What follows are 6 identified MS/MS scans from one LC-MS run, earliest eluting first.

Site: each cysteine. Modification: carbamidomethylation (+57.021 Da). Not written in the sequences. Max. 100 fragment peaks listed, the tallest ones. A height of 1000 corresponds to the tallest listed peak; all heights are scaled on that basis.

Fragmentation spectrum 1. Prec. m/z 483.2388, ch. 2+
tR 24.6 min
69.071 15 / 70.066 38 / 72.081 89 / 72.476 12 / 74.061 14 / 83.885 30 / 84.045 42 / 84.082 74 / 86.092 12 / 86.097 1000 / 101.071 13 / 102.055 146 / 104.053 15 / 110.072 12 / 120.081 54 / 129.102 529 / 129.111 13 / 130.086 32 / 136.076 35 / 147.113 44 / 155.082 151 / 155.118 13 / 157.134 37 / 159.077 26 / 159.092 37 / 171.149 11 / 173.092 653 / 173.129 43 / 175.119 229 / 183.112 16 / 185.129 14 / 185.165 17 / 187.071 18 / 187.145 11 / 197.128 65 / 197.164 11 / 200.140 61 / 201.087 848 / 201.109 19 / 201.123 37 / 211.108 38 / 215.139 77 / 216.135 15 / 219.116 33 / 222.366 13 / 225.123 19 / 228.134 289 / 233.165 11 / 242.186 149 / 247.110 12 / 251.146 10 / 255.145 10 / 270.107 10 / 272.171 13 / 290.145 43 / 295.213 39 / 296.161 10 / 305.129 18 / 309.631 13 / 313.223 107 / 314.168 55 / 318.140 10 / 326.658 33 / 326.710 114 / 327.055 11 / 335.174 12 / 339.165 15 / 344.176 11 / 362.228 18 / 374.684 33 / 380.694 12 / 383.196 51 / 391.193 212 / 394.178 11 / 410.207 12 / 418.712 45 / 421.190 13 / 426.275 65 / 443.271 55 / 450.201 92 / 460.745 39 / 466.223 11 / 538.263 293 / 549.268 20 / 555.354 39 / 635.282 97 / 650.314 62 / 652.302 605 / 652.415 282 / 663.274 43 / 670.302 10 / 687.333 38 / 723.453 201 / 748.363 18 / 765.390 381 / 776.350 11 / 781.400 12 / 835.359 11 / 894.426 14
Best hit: AEINFTDR
Probability correct: 99%
Explained intensity: 61%
Protein match: Filamin (PSYICH_LOCUS4462, A0A9P0GBA2)
Organism: Psylliodes chrysocephalus
Observed mass: 964.463 Da
Identified fragments: y1 175.119 | y2 290.145 | y3 391.193 | y4 538.263 | y5 652.302 | y5^2+ 326.658 | y6 765.390 | y6^2+ 383.196 | y7 894.426 | b2 201.087 | b3 314.168 | y5-17 635.282 | y5-17^2+ 318.140 | y6-17 748.363 | y6-17^2+ 374.684 | b3-18 296.161 | b4-18 410.207 | a2 173.092 | internal IN-28 200.140 | internal IN 228.134 | imm T 74.061 | imm E-18 84.045 | imm L/I 86.097 | imm E 102.055 | imm F 120.081

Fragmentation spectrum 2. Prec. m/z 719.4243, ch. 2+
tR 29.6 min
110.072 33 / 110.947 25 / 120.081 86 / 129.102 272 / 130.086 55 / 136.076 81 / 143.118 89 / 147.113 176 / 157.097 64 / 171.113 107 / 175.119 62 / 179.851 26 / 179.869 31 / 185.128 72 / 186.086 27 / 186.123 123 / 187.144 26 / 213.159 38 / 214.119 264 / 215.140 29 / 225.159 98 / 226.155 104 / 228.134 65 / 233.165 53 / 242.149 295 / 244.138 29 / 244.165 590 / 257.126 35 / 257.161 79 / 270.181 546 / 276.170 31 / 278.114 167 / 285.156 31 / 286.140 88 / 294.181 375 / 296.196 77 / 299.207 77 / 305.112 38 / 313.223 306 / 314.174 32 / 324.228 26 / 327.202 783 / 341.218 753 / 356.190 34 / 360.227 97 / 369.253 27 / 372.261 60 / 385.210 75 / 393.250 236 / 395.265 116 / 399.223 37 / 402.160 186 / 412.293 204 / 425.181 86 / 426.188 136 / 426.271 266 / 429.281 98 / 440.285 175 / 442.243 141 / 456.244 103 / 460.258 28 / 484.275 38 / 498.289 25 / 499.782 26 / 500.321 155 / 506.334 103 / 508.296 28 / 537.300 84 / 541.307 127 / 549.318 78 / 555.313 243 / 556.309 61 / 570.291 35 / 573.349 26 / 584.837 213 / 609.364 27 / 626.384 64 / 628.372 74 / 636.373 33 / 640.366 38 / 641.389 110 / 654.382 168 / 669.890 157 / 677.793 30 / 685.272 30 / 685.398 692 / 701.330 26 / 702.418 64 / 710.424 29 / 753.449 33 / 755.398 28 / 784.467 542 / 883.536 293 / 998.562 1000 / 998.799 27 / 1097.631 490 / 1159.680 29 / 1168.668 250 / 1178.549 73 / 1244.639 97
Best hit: VGLAVDVVGQAGKPK
Probability correct: 99%
Explained intensity: 65%
Protein match: 26S proteasome non-ATPase regulatory subunit 2 (PSYICH_LOCUS4281, A0A9P0CR93)
Organism: Psylliodes chrysocephalus
Observed mass: 1436.834 Da
Identified fragments: y1 147.113 | y2 244.165 | y3 372.261 | y4 429.281 | y5 500.321 | y6 628.372 | y7 685.398 | y8 784.467 | y9 883.536 | y10 998.562 | y10^2+ 499.782 | y11 1097.631 | y11^2+ 549.318 | y12 1168.668 | y12^2+ 584.837 | y14^2+ 669.890 | b2 157.097 | b3 270.181 | b4 341.218 | b5 440.285 | b6 555.313 | b7 654.382 | b8 753.449 | y1-17 130.086 | y2-18 226.155 | b6-18 537.300 | b7-18 636.373 | a2 129.102 | a4 313.223 | a5 412.293 | a7 626.384 | p-18^2+ 710.424 | internal GL-28 143.118 | internal GL 171.113 | internal LA 185.128 | internal GQ 186.086 | internal GK 186.123 | internal GLA 242.149 | internal GQA 257.126 | internal AGK 257.161 | internal VGQ 285.156 | internal AVD 286.140 | internal VGQA 356.190 | internal AVDV 385.210 | internal LAVD 399.223

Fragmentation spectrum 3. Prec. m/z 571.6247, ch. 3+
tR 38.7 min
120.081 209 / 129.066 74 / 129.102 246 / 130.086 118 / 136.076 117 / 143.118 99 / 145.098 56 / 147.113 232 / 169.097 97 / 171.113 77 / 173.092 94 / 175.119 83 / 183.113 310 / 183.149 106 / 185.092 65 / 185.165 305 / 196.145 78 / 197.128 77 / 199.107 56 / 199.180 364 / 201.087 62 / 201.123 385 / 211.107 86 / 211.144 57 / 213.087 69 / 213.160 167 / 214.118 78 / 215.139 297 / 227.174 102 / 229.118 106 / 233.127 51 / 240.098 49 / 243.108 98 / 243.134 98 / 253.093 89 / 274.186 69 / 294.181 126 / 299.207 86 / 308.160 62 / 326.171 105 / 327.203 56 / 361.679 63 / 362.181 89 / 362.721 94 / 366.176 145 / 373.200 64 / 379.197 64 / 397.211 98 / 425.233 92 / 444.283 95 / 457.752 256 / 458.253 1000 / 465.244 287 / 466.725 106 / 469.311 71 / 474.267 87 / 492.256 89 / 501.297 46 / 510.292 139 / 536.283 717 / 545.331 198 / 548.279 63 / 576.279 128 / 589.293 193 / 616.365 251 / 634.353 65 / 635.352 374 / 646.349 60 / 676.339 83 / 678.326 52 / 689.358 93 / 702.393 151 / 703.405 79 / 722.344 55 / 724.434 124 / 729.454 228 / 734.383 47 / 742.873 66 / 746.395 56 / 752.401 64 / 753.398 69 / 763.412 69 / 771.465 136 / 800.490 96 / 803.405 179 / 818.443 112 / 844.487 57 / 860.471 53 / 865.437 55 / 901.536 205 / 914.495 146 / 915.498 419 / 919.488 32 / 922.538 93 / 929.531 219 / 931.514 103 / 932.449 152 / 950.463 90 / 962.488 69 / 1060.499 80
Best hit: EVLDHLNEQVAGNFK
Probability correct: 99%
Explained intensity: 32%
Protein match: Uncharacterized protein (PSYICH_LOCUS5437, A0A9P0GCH6)
Organism: Psylliodes chrysocephalus
Observed mass: 1711.852 Da
Identified fragments: y1 147.113 | y2 294.181 | y4 465.244 | y4^2+ 233.127 | y5 536.283 | y6 635.352 | y7 763.412 | y13^2+ 742.873 | b2 229.118 | b8 950.463 | b10^2+ 589.293 | y1-18 129.102 | y1-17 130.086 | y7-17 746.395 | b2-18 211.107 | b5-18 576.279 | b6-18 689.358 | b7-18 803.405 | b8-18 932.449 | b8-18^2+ 466.725 | b9-18 1060.499 | a2 201.123 | internal AGN 243.108 | internal LDH 366.176 | imm F 120.081

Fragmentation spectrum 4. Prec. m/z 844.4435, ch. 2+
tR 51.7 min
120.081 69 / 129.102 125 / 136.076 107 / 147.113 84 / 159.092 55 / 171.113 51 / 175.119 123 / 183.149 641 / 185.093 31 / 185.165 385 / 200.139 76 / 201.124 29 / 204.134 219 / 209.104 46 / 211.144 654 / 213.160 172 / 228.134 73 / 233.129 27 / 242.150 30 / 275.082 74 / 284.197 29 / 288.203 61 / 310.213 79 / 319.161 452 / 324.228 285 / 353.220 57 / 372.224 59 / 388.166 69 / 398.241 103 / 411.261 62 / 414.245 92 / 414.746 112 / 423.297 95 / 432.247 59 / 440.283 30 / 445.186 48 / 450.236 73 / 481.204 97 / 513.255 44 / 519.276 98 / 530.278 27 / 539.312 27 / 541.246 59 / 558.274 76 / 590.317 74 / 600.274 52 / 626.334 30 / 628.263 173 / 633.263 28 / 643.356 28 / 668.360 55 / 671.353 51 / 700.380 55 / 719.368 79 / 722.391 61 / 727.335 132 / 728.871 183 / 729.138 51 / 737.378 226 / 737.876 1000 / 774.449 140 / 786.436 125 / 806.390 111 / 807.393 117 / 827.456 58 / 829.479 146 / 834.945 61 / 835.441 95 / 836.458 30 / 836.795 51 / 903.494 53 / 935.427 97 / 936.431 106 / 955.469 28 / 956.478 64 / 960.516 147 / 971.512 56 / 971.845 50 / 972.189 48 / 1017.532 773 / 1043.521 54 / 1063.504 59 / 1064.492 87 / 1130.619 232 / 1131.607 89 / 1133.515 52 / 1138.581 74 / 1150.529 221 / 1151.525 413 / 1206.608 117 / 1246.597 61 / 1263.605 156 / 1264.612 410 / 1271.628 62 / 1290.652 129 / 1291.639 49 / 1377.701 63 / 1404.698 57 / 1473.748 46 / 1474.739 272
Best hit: LGLNCIGGESANTILR
Probability correct: 99%
Explained intensity: 17%
Protein match: Enoyl-[acyl-carrier-protein] reductase, mitochondrial (PSYICH_LOCUS12190, A0A9P0D8H7)
Organism: Psylliodes chrysocephalus
Observed mass: 1686.872 Da
Identified fragments: y1 175.119 | y2 288.203 | y7 774.449 | y8 903.494 | y9 960.516 | y10 1017.532 | y11 1130.619 | y12 1290.652 | y13 1404.698 | b2 171.113 | b3 284.197 | b4 398.241 | b5 558.274 | b6 671.353 | b5-17 541.246 | a5 530.278 | p-18^2+ 835.441

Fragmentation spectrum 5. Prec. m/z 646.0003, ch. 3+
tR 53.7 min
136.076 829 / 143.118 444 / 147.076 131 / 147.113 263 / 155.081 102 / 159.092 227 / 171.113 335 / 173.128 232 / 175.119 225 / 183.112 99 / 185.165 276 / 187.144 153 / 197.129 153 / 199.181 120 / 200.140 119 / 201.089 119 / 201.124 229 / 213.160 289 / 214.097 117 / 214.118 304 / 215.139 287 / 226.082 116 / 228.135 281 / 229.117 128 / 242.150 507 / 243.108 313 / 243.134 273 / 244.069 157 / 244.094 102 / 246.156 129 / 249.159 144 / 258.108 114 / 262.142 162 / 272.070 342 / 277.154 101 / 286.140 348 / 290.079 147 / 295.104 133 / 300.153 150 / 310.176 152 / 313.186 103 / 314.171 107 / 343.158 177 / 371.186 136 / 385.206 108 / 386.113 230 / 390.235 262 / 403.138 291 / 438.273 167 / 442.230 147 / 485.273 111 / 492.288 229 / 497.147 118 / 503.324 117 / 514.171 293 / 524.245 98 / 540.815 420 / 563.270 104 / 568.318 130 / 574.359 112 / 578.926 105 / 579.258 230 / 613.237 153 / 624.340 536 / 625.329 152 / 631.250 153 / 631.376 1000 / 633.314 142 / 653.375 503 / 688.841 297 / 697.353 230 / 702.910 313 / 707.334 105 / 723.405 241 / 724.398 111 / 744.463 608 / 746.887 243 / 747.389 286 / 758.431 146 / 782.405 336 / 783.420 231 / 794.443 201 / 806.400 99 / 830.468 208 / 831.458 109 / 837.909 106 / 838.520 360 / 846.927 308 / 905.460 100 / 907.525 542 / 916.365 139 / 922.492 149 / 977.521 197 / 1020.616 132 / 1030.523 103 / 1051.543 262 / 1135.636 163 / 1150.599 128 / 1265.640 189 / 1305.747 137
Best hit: ECNQVGLDIYLGAIKDK
Probability correct: 99%
Explained intensity: 36%
Protein match: Glutathione S-transferase (PSYICH_LOCUS3508, A0A9P0CEJ0)
Organism: Psylliodes chrysocephalus
Observed mass: 1934.979 Da
Identified fragments: y1 147.113 | y2 262.142 | y3 390.235 | y4 503.324 | y5 574.359 | y6 631.376 | y7 744.463 | y8 907.525 | y9 1020.616 | y10 1135.636 | y10^2+ 568.318 | y12 1305.747 | y12^2+ 653.375 | y13^2+ 702.910 | b2 290.079 | b5 631.250 | y14-17^2+ 758.431 | b2-18 272.070 | b3-18 386.113 | b4-18 514.171 | b5-18 613.237 | internal LGA 242.150 | internal GLD 286.140 | internal VGLD 385.206 | internal CNQ 403.138 | imm Y 136.076

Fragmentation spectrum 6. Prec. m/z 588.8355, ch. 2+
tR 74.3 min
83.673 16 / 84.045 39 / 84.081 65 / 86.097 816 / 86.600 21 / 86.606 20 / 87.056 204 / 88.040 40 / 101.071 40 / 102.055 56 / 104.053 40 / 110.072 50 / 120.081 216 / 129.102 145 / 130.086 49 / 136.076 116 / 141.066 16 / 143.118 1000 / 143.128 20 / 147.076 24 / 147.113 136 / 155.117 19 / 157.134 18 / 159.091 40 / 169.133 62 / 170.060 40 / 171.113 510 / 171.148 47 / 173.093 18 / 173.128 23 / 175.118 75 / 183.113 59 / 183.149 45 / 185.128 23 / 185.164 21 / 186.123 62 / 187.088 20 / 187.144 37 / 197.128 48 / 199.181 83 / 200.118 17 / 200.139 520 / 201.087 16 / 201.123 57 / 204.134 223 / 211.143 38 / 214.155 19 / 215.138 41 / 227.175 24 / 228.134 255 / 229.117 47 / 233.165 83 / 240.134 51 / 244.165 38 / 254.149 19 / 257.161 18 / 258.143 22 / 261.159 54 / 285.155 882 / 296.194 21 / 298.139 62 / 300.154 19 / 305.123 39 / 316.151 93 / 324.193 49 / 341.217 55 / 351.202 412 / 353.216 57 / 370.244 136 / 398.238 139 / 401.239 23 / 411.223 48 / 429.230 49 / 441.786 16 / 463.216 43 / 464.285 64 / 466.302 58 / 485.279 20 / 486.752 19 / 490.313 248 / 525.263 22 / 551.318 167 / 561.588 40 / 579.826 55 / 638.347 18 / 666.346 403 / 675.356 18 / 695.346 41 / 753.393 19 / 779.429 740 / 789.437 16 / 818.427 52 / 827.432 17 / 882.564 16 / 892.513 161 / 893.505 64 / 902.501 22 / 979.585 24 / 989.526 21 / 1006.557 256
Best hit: GINIIDSIFGK
Probability correct: 99%
Explained intensity: 79%
Protein match: Uncharacterized protein (PSYICH_LOCUS366, A0A9P0G6K5)
Organism: Psylliodes chrysocephalus
Observed mass: 1175.656 Da
Identified fragments: y1 147.113 | y2 204.134 | y3 351.202 | y4 464.285 | y5 551.318 | y6 666.346 | y7 779.429 | y8 892.513 | y9 1006.557 | b2 171.113 | b3 285.155 | b4 398.238 | y1-18 129.102 | y1-17 130.086 | y2-18 186.123 | y9-17 989.526 | a2 143.118 | a3 257.161 | a4 370.244 | p-18^2+ 579.826 | internal SI-28 173.128 | internal SI-18 183.113 | internal II-28 199.181 | internal IN-28 200.139 | internal SI 201.123 | internal II 227.175 | internal IN 228.134 | internal ID 229.117 | internal IF-28 233.165 | internal IF 261.159 | internal IDS-18 298.139 | internal IDS 316.151 | internal INI 341.217 | internal DSIF 463.216 | imm K-17 84.081 | imm L/I 86.097 | imm N 87.056 | imm D 88.040 | imm F 120.081

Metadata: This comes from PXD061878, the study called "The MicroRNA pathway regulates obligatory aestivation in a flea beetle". Derived from Psylliodes chrysocephalus. The sample: material: whole body, adult females (pool of 4). Digestion enzyme: trypsin. Instrument = Q Exactive; fragmentation = HCD.